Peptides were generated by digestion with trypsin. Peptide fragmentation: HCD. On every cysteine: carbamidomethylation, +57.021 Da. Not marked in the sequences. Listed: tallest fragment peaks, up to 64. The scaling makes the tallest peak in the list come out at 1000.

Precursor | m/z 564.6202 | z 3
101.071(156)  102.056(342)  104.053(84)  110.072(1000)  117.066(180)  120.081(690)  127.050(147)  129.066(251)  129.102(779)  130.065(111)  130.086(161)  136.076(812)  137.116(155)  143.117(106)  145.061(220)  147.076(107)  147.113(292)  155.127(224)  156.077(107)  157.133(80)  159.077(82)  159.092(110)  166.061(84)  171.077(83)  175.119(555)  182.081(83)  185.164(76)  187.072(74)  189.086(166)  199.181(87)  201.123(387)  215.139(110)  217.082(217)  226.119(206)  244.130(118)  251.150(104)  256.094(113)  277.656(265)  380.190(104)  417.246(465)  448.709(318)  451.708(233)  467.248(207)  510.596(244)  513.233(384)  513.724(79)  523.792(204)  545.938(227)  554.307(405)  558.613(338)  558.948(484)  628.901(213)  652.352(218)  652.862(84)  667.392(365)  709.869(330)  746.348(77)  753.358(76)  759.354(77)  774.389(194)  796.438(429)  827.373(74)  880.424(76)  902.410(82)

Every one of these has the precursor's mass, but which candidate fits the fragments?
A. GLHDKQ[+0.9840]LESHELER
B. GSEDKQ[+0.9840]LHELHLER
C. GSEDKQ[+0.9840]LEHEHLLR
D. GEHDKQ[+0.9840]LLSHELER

Answer: B
b and y ions with a match: 3 for A, 15 for B, 10 for C and 4 for D.

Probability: 0.99
Fragment assignments:
  102.056 immonium E
  110.072 immonium H
  117.066 a_2
  127.050 b_2-H2O
  145.061 b_2
  175.119 y_1
  189.086 internal SE-CO
  217.082 internal SE
  244.130 internal DK
  251.150 internal LH
  256.094 b_3-H2O
  277.656 y_4++
  380.190 internal Q[+0.9840]LH
  417.246 y_3
  448.709 b_8++
  467.248 y_7++
  513.233 b_9++
  523.792 y_8++
  554.307 y_4
  558.613 p-H2O+++
  558.948 p-NH3+++
  652.352 y_10++
  667.392 y_5
  709.869 y_11++
  759.354 b_7
  774.389 y_12++
  796.438 y_6